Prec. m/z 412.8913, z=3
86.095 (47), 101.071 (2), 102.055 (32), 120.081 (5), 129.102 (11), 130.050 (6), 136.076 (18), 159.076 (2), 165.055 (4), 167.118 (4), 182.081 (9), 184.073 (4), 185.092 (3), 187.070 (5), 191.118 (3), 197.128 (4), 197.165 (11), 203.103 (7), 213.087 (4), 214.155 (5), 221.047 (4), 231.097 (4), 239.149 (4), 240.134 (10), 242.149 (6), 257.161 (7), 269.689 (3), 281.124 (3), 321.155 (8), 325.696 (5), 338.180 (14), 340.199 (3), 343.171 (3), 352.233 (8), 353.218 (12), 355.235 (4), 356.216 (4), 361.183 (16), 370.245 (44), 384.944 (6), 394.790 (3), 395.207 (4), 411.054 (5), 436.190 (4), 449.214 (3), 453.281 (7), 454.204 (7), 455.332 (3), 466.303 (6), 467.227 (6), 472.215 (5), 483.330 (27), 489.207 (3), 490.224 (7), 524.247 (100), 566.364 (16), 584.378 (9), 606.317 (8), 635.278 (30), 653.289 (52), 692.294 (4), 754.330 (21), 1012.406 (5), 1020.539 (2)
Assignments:
182.081  y1
338.180  y2
467.227  y3
524.247  y4
653.289  y5
754.330  y6
257.161  b2
370.245  b3
483.330  b4
584.378  b5
321.155  y2-17
449.214  y3-18
635.278  y5-18
239.149  b2-18
240.134  b2-17
120.081  b2-18^2
352.233  b3-18
353.218  b3-17
466.303  b4-17
566.364  b5-18
455.332  a4
159.076  internal EG-28
187.070  internal EG
203.103  internal TE-28
213.087  internal TE-18
214.155  internal QI-28
231.097  internal TE
242.149  internal QI
343.171  internal GER
355.235  internal QIL
472.215  internal EGER
86.095  imm L/I
101.071  imm Q
102.055  imm E
136.076  imm Y
Interpretation: KQILTEGERY (secure, 99%)
Monoisotopic mass: 1235.6510 Da
Mass error: +0.9 ppm
Matched intensity: 78%
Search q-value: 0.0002
From protein: Man(5)GlcNAc(2)-PP-dolichol translocation protein RFT1 (RFT1, Q96AA3)
Position in protein: 253-262
Taxon: Homo sapiens
Residues the ladder does not order: K1-Q2

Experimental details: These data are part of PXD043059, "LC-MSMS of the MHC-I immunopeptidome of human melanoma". The sample was taken from Homo sapiens. The sample: extract: MHC class I immunoprecipitated peptides. No protease was used to prepare these peptides. Source instrument: orbitrap.